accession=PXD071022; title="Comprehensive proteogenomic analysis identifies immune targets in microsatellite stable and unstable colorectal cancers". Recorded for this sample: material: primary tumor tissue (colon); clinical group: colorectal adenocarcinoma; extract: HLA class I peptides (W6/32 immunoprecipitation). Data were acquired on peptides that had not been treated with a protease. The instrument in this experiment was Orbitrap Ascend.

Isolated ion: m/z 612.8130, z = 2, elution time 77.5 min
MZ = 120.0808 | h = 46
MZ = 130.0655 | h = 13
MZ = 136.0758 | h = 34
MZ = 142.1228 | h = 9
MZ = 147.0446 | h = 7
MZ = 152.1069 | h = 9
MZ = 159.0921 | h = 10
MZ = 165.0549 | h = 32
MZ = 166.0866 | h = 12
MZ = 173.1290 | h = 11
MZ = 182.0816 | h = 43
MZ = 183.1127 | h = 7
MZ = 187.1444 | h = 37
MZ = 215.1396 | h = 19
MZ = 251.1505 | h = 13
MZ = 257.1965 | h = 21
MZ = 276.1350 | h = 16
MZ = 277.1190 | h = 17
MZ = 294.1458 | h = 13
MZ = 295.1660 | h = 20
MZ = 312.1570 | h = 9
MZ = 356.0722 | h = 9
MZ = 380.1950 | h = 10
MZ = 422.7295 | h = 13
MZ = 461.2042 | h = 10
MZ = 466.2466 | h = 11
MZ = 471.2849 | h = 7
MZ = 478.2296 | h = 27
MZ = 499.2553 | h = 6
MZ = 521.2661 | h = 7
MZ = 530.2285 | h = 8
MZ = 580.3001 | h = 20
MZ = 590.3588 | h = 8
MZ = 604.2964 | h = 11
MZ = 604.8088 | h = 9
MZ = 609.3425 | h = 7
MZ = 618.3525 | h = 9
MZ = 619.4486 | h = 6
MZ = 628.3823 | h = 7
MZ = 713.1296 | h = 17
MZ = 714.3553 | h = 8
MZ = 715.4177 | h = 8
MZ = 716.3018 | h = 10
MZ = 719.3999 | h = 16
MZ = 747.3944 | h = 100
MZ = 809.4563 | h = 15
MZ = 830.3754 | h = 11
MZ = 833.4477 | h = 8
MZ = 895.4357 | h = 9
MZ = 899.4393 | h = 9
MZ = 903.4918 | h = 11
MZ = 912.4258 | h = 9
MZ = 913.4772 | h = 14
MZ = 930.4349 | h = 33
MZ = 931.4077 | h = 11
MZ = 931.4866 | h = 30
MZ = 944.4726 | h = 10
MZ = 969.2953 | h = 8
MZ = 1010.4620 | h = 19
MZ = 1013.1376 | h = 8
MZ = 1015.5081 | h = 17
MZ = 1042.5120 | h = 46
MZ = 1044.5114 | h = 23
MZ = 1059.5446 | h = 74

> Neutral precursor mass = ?
Neutral mass: 1223.611 Da; formula: (m/z − 1.00728) × 2.

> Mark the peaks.
166.0866 → y1 +F
294.1458 → y2 +Q
478.2296 → y4 +PS
471.2849 → b3 +RKW
618.3525 → b4 +F
747.3944 → b5 +E
422.7295 → b6++ +P
931.4866 → b7 +S
466.2466 → b7++
1059.5446 → b8 +Q
276.1350 → y2-H2O
277.1190 → y2-NH3
461.2042 → y4-NH3
913.4772 → b7-H2O
1042.5120 → b8-NH3
521.2661 → b8-H2O++
590.3588 → a4
719.3999 → a5
903.4918 → a7
604.2964 → precursor-NH3++
120.0808 → immonium F
159.0921 → immonium W

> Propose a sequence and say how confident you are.
RKWFEPSQF (confidence 0.99)

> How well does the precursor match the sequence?
Calculated m/z 612.8116 implies an error of +2.2 ppm.

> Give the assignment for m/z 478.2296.
The annotation at m/z 478.2296 is y4, which stands for the last 4 residues (PSQF), charge 1+.

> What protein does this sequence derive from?
Glucose-6-phosphate exchanger SLC37A4 (SLC37A4, O43826), residues 126 to 134.

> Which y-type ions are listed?
y1, y2 and y4.